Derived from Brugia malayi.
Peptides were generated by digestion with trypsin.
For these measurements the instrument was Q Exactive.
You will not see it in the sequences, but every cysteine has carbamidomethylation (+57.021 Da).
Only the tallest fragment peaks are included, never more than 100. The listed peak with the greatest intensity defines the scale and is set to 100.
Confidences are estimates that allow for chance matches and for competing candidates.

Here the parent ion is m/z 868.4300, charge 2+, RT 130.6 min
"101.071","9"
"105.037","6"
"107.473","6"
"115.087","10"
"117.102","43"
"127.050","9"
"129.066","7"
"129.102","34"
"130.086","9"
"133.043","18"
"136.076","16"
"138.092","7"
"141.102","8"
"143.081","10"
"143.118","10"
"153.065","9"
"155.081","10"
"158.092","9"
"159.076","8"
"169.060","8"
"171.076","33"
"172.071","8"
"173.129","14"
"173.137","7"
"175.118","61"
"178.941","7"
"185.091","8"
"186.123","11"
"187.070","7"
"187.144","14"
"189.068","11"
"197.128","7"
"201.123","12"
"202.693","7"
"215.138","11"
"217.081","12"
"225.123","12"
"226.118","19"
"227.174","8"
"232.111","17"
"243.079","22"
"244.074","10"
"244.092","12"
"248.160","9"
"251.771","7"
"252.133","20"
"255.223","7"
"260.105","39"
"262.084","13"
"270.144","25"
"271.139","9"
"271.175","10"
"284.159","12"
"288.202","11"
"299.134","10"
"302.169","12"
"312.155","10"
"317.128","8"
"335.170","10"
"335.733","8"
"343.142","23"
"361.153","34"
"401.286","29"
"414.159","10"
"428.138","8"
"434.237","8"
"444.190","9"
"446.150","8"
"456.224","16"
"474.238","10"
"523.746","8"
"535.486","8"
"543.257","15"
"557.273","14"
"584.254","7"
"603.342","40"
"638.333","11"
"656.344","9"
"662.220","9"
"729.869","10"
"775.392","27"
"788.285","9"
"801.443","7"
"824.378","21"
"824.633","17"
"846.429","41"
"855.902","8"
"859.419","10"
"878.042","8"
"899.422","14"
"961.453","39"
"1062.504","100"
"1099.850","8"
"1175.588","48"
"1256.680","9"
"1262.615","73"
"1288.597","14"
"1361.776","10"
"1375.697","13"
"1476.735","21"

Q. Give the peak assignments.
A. {"y1 +R": 175.118, "y2 +I": 288.202, "y3 +I": 401.286, "y5 +SD": 603.342, "y8 +AGD": 846.429, "y10 +TD": 1062.504, "y11 +I": 1175.588, "y12 +S": 1262.615, "y13 +L": 1375.697, "y14 +T": 1476.735, "b2 +VC": 260.105, "b3 +T": 361.153, "b4 +L": 474.238, "b7 +SIT": 775.392, "b9 +DA": 961.453, "y1-NH3": 158.092, "y2-NH3": 271.175, "y14-H2O²⁺": 729.869, "b3-H2O": 343.142, "b4-H2O": 456.224, "b5-H2O": 543.257, "b6-H2O": 656.344, "a2": 232.111, "precursor-H2O²⁺": 859.419, "internal AG-CO": 101.071, "internal AG": 129.066, "internal DA-CO": 159.076, "internal LS-CO": 173.129, "internal DA": 187.070, "internal TL-CO": 187.144, "internal TL-H2O": 197.128, "internal LS": 201.123, "internal TL": 215.138, "internal TD": 217.081, "internal II": 227.174, "internal CT-H2O": 244.074, "internal DAG": 244.092, "internal CT": 262.084, "internal TLS-H2O": 284.159, "internal TLS": 302.169, "imm(C(cam))": 133.043}

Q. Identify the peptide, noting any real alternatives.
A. VCTLSITDAGDSDIIR
Match confidence: firm

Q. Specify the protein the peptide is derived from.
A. Large ribosomal subunit protein eL30 (bma-rpl-30, A0A4E9EXJ4), residues 142 to 157 (not unique: other genes encoding it, 1).